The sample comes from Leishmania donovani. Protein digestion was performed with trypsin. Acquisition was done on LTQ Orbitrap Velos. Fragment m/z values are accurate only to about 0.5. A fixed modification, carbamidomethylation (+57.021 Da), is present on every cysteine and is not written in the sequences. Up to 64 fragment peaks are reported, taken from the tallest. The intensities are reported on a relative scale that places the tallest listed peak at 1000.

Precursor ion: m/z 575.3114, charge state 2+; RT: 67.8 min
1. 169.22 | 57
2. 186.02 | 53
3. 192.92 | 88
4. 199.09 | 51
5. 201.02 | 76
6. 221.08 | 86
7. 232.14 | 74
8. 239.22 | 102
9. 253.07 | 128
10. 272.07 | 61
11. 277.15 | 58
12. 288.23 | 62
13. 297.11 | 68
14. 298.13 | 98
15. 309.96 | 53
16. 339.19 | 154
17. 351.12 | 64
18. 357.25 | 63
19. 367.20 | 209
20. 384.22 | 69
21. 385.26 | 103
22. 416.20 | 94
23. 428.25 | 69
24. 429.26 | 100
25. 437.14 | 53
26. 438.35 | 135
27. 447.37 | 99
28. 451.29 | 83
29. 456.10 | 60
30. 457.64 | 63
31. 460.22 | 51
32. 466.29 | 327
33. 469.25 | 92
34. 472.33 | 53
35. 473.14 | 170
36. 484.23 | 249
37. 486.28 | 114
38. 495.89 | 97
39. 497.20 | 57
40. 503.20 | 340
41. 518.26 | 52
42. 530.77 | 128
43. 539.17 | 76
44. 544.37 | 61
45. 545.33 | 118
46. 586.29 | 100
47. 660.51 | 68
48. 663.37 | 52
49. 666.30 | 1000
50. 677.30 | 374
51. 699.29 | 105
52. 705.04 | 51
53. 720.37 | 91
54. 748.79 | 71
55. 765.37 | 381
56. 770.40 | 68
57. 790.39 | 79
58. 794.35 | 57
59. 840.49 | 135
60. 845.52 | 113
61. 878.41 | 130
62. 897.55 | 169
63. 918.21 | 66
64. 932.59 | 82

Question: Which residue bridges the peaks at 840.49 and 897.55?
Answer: The match is glycine (G): gap 57.06, residue mass 57.02.

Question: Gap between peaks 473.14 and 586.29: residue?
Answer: The spacing comes out at 113.15. That corresponds to leucine or isoleucine (L/I), residue mass 113.08.

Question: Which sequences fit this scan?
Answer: KQGHILYGYA - 99%

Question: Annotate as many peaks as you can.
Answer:
239.22	b2-H2O+
253.07	y2+
297.11	b3-NH3+
309.96	y3+
339.19	b6++
447.37	y8++
451.29	b4+
456.10	y4-NH3+
473.14	y4+
530.77	b9++
586.29	y5+
677.30	b6+
699.29	y6+
840.49	b7+
897.55	b8+

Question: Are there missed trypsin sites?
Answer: It contains 1, located after K1.